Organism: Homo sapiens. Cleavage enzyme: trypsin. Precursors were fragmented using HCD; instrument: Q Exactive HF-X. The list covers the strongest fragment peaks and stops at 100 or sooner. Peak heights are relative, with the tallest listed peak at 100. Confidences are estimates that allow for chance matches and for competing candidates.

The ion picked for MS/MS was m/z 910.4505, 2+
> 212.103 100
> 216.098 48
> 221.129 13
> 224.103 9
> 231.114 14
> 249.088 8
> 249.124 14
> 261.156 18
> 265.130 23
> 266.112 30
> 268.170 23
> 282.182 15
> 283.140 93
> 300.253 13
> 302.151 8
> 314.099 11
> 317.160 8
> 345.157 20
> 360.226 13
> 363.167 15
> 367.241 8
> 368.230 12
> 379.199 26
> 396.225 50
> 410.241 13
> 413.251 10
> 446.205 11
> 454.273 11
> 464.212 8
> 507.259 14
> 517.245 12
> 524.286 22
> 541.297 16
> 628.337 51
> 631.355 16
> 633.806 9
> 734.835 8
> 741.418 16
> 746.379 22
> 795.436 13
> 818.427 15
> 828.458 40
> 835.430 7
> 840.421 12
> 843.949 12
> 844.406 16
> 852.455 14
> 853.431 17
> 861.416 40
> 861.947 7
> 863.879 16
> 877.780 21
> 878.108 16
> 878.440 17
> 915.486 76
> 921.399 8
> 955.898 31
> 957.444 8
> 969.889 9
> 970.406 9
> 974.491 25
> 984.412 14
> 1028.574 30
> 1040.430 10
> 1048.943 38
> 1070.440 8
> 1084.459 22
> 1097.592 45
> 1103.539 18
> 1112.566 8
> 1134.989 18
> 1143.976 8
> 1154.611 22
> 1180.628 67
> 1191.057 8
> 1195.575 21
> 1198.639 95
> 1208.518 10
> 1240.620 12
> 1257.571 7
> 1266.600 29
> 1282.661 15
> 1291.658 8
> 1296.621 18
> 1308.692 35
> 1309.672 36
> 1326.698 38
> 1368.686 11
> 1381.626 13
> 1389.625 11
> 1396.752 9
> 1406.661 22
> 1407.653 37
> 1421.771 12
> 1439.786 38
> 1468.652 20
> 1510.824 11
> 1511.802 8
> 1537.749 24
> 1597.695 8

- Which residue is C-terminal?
  R, arginine.

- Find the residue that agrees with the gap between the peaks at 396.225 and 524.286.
  The spacing of 128.061 matches glutamine (Q), whose residue mass is 128.059.

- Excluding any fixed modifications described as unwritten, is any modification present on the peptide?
  Yep: phosphorylation on S7 and a heavy SILAC label on R17.

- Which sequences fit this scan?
  NPALQTS[Phospho]LSSLSSSVSR[Label:13C(6)] (99%)

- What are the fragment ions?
  b2 = 212.103; b3-H2O = 265.130; b3-NH3 = 266.112; y2 = 268.170; int PAL = 282.182; b3 = 283.140; y3 = 367.241; a4 = 368.230; b4-NH3 = 379.199; b4 = 396.225; int PALQ = 410.241; y4 = 454.273; b5-NH3 = 507.259; b5 = 524.286; y5 = 541.297; y6 = 628.337; y7 = 741.418; y8 = 828.458; y16-H2O^2 = 844.406; y16^2 = 853.431; y9 = 915.486; y10 = 1028.574; y11-H3PO4 = 1097.592; y11 = 1195.575; y12-H3PO4 = 1198.639; y12 = 1296.621; y13-H3PO4 = 1326.698; y13-H2O = 1406.661; y13-NH3 = 1407.653; y14-H3PO4 = 1439.786; y15-H3PO4 = 1510.824; y14 = 1537.749

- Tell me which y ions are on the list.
  y2, y3, y4, y5, y6, y7, y8, y9, y10, y11, y12, y14 and y16.

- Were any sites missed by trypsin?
  There are none.